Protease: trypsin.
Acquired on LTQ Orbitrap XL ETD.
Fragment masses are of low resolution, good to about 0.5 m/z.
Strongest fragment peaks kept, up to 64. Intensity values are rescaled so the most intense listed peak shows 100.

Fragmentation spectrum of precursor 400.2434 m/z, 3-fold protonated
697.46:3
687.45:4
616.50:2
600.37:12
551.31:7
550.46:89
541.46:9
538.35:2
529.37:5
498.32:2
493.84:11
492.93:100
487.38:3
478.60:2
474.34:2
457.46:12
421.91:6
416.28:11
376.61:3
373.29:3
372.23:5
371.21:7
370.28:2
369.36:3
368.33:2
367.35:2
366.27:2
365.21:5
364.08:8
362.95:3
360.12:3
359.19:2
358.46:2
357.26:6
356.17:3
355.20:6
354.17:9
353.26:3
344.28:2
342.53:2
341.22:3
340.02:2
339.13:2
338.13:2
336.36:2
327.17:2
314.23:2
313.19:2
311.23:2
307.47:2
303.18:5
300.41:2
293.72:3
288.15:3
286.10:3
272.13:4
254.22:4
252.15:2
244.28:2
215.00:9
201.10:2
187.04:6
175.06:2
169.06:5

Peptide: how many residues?
Length: 11 residues.

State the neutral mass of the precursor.
By the relation M = (m/z − 1.00728) × 3, M is 1197.708 Da.

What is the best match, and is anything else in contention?
1) VDAALIEAIRK (confidence 99%)

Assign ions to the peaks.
{"187.04": "a2", "215.00": "b2", "286.10": "b3", "303.18": "y2", "339.13": "b4-H2O", "416.28": "y3", "457.46": "y8²⁺", "487.38": "y4", "492.93": "y9²⁺", "541.46": "y10-H2O²⁺", "550.46": "y10²⁺"}

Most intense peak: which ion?
Assignment for m/z 492.93: y9²⁺, i.e. the last 9 residues (AALIEAIRK), charge 2+.

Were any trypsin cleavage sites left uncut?
Missed sites: 1, after R10.